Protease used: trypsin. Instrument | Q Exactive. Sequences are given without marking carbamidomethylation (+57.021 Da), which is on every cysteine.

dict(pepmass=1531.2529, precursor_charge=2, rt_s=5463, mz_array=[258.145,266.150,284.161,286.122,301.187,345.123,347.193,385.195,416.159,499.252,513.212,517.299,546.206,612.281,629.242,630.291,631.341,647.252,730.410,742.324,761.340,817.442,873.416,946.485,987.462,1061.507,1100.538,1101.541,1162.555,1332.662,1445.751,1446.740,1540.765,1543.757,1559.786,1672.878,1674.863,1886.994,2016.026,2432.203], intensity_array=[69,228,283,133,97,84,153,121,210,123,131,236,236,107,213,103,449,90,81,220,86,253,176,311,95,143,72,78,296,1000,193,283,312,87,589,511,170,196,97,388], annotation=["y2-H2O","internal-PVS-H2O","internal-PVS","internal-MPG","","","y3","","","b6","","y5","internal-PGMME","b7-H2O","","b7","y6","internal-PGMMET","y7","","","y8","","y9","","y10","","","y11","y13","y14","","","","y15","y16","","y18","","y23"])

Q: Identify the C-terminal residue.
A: Lysine (K).

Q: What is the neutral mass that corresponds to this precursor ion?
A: 3060.491 Da, calculated as (m/z − 1.00728) × 2.

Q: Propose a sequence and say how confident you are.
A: SGAPVSMPGMMETILNLGLTDESVNGLAEK, probability 99%

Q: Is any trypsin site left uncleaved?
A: There are none.

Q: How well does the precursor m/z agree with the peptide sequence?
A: m/z calculated: 1531.2482. Resulting error: +3.1 ppm.